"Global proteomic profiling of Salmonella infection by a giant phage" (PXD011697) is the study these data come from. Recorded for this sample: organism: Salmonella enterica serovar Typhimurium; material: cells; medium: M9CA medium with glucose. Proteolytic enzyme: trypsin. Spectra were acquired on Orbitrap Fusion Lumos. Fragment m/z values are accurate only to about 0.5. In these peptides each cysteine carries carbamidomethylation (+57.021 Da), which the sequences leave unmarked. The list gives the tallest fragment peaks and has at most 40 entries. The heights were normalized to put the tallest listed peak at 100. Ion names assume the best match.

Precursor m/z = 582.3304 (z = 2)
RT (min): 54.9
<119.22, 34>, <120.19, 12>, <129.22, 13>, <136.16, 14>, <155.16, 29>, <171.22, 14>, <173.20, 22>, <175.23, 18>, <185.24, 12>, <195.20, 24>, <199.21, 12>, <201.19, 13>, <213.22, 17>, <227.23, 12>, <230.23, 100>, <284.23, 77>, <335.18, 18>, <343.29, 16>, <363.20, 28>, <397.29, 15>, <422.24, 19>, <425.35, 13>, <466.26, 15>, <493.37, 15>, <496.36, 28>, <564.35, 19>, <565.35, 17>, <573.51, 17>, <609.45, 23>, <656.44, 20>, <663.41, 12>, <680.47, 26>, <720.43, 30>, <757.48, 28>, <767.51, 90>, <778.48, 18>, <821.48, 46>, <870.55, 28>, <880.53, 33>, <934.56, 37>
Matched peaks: y1 (175.23); y3 (425.35); y4 (496.36); y5 (609.45); y6 (680.47); y7 (767.51); y8 (880.53); b2 (155.16); b3 (284.23); b4 (397.29); y6-17 (663.41); b5-18 (466.26); p-18^2 (573.51)
Sequence: [Delta:H(2)C(2)]-AGEISALAHIR - moderate, 80%
Neutral mass: 1162.646 Da